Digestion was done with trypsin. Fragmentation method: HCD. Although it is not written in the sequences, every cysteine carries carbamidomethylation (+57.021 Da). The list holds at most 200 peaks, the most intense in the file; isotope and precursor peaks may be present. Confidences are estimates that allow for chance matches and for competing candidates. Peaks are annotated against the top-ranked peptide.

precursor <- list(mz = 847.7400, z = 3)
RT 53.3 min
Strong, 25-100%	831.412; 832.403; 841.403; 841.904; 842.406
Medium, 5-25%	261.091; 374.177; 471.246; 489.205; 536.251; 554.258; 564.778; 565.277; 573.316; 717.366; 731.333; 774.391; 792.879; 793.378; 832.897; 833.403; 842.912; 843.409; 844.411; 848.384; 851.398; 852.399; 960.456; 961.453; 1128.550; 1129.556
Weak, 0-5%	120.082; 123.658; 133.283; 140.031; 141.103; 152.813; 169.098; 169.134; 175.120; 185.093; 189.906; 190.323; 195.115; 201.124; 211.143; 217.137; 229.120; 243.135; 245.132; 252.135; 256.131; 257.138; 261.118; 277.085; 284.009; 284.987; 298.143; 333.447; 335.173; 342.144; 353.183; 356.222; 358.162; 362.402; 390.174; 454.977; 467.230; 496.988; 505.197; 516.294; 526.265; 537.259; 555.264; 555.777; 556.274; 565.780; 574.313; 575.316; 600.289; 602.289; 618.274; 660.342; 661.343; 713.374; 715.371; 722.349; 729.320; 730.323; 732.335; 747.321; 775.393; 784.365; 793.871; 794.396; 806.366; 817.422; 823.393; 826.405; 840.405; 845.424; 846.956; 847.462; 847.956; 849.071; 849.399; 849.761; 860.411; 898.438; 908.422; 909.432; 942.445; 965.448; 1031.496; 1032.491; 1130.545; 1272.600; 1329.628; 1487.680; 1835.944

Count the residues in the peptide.
Number of residues: 28.

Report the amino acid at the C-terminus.
Arginine, R.

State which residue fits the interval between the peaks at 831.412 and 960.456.
Gap 129.044: glutamate (E), residue mass 129.043.

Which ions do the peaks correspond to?
y(21)^2 = 841.40, y(21)^2+i = 841.90, y(21)^2+2i = 842.41, y(11) = 831.41, y(21)-H2O^2 = 832.40, y(14)^2 = 564.78, y(14) = 1128.55, y(21)^2+3i = 842.91, y(20)^2 = 792.88, y(12) = 960.46, y(20)^2+i = 793.38, y(14)^2+i = 565.28, y(14)+i = 1129.56, y(10) = 774.39, y(7) = 573.32, y(9) = 717.37, y(12)+i = 961.45, int. ELDL = 471.25, b(7) = 860.41, int. ELD = 358.16, y(14)^2+2i = 565.78, y(13) = 1031.50, b(4) = 505.20, y(10)+i = 775.39, int. PA = 169.10, b(6) = 747.32, y(8) = 660.34, b(2) = 277.09, y(6) = 516.29, int. PA-CO = 141.10, y(1) = 175.12, y(17) = 1329.63, int. PPGTGG = 467.23, int. PAE = 298.14, int. PPGT = 353.18, b(6)-H2O = 729.32, int. EL = 243.14, int. LD = 229.12, int. LEL = 356.22, y(12)-H2O = 942.45, y(16) = 1272.60, y(13)+i = 1032.49, y(20)-NH3^2 = 784.37, y(14)-H2O^2+i = 556.27, y(8)+i = 661.34, parent-CH4SO^3 = 826.41, int. LD-CO = 201.12, y(19) = 1487.68, b(3) = 390.17, b(5) = 618.27, int. PPG = 252.14, b(6)-H2O+i = 730.32, y(14)-H2O^2 = 555.78, int. SP = 185.09, int. PGT = 256.13, int. LP = 211.14, int. PP = 195.12

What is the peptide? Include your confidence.
M[+15.9949]ELDLELPPGTGGSPAEGGGSGGGGGLR
ID confidence: 99%

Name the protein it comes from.
PPP2R1A-PPP2R2A-interacting phosphatase regulator 1 (PABIR1, Q96E09), residues 6 to 33.